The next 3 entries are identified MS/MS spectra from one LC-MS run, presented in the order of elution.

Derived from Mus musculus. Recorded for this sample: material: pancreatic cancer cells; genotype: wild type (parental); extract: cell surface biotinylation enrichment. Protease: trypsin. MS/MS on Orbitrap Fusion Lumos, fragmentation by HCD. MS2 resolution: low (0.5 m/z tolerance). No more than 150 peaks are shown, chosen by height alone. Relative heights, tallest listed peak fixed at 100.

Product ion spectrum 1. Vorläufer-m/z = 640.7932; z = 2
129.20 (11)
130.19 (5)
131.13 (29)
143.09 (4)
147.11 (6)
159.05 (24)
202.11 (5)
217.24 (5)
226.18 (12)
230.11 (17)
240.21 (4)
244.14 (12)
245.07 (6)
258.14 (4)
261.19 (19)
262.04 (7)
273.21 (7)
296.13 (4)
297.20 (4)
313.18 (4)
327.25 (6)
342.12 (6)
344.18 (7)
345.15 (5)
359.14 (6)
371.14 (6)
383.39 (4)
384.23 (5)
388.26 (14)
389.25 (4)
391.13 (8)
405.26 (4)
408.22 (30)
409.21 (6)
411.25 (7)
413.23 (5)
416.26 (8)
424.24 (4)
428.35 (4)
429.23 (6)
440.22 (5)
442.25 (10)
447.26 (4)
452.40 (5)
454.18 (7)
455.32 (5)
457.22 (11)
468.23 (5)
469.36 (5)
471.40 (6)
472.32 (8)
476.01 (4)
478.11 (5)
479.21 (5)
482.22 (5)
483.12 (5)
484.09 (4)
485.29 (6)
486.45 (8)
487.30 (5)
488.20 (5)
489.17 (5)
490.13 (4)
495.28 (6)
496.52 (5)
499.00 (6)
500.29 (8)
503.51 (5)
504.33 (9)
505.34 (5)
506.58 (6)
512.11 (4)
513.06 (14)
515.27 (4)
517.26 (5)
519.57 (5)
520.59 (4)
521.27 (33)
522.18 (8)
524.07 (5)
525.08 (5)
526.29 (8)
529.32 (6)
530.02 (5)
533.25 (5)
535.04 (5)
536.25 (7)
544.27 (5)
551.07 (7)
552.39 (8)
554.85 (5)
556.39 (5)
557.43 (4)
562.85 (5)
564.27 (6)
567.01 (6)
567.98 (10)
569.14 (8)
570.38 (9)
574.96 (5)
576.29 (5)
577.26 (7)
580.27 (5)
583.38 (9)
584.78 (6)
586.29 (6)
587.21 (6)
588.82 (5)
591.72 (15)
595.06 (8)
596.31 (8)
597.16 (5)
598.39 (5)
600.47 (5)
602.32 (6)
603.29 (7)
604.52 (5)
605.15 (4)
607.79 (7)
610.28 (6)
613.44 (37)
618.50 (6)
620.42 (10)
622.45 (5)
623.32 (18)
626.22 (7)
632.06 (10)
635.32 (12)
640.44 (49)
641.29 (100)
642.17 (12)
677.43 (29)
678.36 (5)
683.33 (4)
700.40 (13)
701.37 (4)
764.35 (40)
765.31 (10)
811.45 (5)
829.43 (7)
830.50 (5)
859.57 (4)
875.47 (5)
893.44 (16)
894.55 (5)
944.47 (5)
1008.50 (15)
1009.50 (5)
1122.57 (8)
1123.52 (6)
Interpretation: SANDESGVIM(+15.99)NK (99%)
Theoretical neutral mass: 1279.5714 Da
Precursor error: +0.3 ppm
Explained intensity: 29%
Peak assignments:
ion	m/z
a2	131.13
y1	147.11
b2	159.05
y2-NH3	244.14
y2	261.19
b3	273.21
b4-NH3	371.14
b4	388.26
b4 iso1	389.25
y3	408.22
y3 iso1	409.21
b5	517.26
y4	521.27
y4 iso1	522.18
b6-H2O	586.29
b6-NH3	587.21
y5-H2O	602.32
y5	620.42
precursor-H2O++	632.06
y6	677.43
y6 iso1	678.36
y7	764.35
y7 iso1	765.31
y8	893.44
y8 iso1	894.55
y9	1008.50
y9 iso1	1009.50
y10	1122.57
y10 iso1	1123.52

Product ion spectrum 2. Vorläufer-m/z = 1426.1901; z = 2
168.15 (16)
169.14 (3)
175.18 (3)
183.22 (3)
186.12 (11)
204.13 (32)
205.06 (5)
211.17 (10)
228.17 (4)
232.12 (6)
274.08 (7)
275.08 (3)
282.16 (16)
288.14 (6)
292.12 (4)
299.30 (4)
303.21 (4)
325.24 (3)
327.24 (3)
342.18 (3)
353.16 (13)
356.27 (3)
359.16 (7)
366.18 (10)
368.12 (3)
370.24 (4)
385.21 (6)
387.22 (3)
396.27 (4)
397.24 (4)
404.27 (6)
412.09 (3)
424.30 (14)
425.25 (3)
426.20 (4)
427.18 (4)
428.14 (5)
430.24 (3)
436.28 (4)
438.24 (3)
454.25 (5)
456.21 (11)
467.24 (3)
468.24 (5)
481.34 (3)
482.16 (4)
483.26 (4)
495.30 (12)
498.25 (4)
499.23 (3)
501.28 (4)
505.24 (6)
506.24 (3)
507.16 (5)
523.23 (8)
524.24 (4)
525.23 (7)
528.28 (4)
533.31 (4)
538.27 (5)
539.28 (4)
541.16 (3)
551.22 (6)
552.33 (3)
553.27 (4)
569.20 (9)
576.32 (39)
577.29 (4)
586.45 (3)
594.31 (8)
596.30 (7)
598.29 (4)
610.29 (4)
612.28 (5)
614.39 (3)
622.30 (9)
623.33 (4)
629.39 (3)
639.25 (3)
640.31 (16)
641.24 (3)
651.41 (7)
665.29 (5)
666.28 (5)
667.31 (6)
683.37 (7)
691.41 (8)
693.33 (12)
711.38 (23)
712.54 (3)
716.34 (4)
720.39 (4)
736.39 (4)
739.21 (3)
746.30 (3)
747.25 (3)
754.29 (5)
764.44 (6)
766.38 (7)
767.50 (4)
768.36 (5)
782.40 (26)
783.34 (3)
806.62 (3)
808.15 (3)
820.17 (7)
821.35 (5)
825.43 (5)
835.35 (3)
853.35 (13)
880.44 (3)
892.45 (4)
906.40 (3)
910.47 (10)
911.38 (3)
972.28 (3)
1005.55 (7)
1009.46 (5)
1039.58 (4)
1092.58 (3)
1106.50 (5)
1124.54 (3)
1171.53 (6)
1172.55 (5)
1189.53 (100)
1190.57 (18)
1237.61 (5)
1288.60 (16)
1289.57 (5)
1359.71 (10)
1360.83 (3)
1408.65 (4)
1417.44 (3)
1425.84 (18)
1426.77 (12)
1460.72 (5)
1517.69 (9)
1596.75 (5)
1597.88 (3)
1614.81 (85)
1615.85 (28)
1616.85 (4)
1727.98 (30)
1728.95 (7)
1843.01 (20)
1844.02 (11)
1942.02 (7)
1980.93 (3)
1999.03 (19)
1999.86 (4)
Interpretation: DGDAPLAAAAGVDLPGTAVPSGQEDATTAGR (99%)
Theoretical neutral mass: 2850.3632 Da
Precursor error: +0.9 ppm
Explained intensity: 59%
Source protein: Solute carrier family 12, member 2 (Slc12a2, E9QM38)
Position in protein: 18-48
Peak assignments:
ion	m/z
y1	175.18
y2	232.12
b3	288.14
y3	303.21
b4	359.16
y4-NH3	387.22
y4	404.27
a5	428.14
b5-H2O	438.24
b5	456.21
y5	505.24
b6-H2O	551.22
b6-H2O iso1	552.33
b6	569.20
y6	576.32
y6 iso1	577.29
a7	612.28
b7-H2O	622.30
b7	640.31
b7 iso1	641.24
a8	683.37
y7	691.41
b8-H2O	693.33
b8	711.38
b8 iso1	712.54
b9-H2O	764.44
b9	782.40
b9 iso1	783.34
a10	825.43
b10-H2O	835.35
b10	853.35
b11-H2O	892.45
b11	910.47
b11 iso1	911.38
y10	1005.55
b12	1009.46
y11	1092.58
b13-H2O	1106.50
b13	1124.54
y12-H2O	1171.53
y12	1189.53
y12 iso1	1190.57
b14	1237.61
y13	1288.60
y13 iso1	1289.57
y14	1359.71
y14 iso1	1360.83
y15	1460.72
y16	1517.69
y17-H2O	1596.75
y17	1614.81
y17 iso1	1615.85
y18	1727.98
y18 iso1	1728.95
y19	1843.01
y19 iso1	1844.02
y20	1942.02
y21-H2O	1980.93
y21	1999.03
y21 iso1	1999.86

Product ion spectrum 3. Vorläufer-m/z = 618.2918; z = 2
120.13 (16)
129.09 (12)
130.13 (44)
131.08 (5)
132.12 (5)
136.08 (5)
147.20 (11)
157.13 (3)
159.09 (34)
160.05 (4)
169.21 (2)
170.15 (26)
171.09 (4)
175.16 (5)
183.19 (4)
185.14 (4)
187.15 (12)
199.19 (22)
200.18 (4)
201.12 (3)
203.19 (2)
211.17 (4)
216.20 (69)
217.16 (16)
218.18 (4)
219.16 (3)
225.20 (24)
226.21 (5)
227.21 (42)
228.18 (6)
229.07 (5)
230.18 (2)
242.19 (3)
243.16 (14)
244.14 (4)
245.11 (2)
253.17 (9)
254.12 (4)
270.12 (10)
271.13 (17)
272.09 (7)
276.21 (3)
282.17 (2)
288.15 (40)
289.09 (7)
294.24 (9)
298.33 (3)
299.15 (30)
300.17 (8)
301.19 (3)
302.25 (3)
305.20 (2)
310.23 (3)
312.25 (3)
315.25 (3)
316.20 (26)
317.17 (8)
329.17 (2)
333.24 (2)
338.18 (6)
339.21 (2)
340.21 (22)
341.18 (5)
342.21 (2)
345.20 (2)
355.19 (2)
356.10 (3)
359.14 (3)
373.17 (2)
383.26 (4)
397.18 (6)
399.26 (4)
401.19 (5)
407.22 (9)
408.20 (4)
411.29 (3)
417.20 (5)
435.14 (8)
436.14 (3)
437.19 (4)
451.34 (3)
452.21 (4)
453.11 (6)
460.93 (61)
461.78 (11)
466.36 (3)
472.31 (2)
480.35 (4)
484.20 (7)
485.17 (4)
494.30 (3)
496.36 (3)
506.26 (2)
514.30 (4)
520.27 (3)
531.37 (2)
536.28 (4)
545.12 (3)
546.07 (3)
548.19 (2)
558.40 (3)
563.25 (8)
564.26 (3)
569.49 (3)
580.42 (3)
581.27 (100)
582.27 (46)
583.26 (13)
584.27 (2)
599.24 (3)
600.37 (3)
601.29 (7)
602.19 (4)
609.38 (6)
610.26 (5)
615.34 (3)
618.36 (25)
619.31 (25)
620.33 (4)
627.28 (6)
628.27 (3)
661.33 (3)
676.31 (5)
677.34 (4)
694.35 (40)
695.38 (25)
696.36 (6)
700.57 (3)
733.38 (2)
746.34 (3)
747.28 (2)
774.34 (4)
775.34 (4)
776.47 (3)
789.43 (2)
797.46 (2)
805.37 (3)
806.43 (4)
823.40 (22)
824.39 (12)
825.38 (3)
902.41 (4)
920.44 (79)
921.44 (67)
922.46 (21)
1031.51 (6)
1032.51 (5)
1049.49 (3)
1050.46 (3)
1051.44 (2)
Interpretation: WEPELPSCFK (99%)
Theoretical neutral mass: 1234.5692 Da
Precursor error: -0.2 ppm
Explained intensity: 38%
Source protein: Complement component receptor 1-like protein (Cr1l, Q64735)
Position in protein: 329-338
Peak assignments:
ion	m/z
immonium F	120.13
y1-H2O	129.09
y1-NH3	130.13
y1	147.20
y2-H2O	276.21
a2	288.15
y2	294.24
b2	316.20
y3	397.18
y8++	460.93
y4	484.20
y5-H2O	563.25
y5	581.27
y5 iso1	582.27
y6-H2O	676.31
y6	694.35
y7-H2O	805.37
y7	823.40
y7 iso1	824.39
y8-H2O	902.41
y8	920.44
y9-H2O	1031.51
y9	1049.49